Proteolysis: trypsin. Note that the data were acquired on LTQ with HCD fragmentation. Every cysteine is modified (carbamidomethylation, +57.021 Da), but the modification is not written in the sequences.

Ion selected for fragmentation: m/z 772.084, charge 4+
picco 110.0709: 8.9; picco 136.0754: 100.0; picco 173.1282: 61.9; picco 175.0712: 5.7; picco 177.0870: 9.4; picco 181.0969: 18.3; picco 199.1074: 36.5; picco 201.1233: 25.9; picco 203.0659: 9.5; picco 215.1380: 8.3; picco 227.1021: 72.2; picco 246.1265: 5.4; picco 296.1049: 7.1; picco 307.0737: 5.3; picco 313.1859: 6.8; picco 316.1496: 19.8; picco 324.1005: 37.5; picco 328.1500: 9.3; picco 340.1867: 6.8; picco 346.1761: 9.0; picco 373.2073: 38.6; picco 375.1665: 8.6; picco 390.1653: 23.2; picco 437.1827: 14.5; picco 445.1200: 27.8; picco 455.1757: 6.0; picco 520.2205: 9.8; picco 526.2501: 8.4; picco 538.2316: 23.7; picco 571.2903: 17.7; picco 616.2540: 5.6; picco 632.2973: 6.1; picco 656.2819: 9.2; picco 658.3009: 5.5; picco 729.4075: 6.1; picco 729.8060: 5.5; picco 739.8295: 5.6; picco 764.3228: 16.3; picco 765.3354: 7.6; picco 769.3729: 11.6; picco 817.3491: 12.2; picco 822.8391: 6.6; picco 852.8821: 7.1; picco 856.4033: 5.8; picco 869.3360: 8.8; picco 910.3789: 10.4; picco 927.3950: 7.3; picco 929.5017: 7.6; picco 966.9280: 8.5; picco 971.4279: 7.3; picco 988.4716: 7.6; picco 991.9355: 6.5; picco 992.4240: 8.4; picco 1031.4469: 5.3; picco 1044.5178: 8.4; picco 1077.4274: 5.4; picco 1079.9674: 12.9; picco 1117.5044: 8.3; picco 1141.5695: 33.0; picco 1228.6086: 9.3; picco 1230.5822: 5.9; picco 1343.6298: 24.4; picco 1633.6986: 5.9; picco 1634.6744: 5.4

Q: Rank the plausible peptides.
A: YCLTPEYPELGEPAHNHHAHNYYN(deam)SA - probable; alternatively YCLTPEYPELGEPAHNHHAHN(deam)YYNSA - unlikely
The site of the modification is ambiguous.

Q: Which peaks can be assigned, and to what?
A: immonium Y = 136.0754; b2 = 324.1005; b4 = 538.2316; int PEY = 390.1653; b6 = 764.3228; b3 = 437.1827; y19^2+ = 1079.9674; y14^2+ = 817.3491; y16^2+ = 910.3789; b4-H2O = 520.2205; y2 = 177.0870; int TPE = 328.1500; immonium H = 110.0709; y7 = 869.3360; int CLT = 375.1665; y17^2+ = 966.9280; int PELGE = 526.2501; b7 = 927.3950; a2 = 296.1049; int PEL = 340.1867; y4 = 455.1757; y14 = 1633.6986; y9 = 1077.4274; y18^2+ = 1031.4469

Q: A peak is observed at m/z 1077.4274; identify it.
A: The ion y9 gives the peak at m/z 1077.4274; it corresponds to the last 9 residues (HAHNYYNSA), charge 1+.

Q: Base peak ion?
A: m/z 136.0754 = immonium Y; the immonium ion of tyrosine.

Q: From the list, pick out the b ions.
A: b2, b3, b4, b6 and b7.

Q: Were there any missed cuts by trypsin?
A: None present.